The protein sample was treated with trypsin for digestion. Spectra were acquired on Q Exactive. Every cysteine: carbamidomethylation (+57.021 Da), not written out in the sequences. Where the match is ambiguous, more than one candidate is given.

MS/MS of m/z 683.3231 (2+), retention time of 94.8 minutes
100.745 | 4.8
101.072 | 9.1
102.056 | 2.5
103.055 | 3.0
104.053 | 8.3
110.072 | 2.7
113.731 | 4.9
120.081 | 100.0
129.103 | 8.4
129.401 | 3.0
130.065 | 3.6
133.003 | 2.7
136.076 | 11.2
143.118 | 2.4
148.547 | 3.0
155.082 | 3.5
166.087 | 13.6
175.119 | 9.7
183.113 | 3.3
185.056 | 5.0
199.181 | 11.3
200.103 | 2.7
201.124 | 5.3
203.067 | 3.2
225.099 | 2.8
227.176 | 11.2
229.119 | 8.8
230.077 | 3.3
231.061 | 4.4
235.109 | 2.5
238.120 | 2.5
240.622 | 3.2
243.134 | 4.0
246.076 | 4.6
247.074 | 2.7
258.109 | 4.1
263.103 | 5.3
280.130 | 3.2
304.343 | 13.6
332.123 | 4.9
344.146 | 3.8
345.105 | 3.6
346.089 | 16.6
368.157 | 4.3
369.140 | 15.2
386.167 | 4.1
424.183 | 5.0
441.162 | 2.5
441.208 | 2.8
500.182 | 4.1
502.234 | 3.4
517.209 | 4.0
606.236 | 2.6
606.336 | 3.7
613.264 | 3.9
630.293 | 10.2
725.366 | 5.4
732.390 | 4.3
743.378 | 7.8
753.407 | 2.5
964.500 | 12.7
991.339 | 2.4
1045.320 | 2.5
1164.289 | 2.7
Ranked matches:
* QAADMILLDDNF - 99%
Modified residues: none | Monoisotopic mass: 1364.6282 Da | Precursor mass error: +2.5 ppm | Termini: one end was not made by the enzyme | Order taken from the database: Q1-A2, A3-D4, L8-D10
Fragment ions: 120.081: immonium F; 369.140: b4-NH3+; 166.087: y1+; 199.181: int. IL-CO; 227.176: int. IL; 630.293: b6+; 101.072: a1+; 229.119: int. LD; 104.053: immonium M; 743.378: b7+; 725.366: b7-H2O+; 263.103: y2-NH3+; 201.124: int. LD-CO; 231.061: int. DD; 368.157: b4-H2O+; 258.109: int. AAD; 500.182: b5-NH3+; 386.167: b4+; 517.209: b5+; 613.264: b6-NH3+; 344.146: int. LDD; 345.105: int. DDN; 230.077: int. DN; 203.067: int. DD-CO; 280.130: y2+; 200.103: b2+; 247.074: int. DM; 606.236: y5-NH3+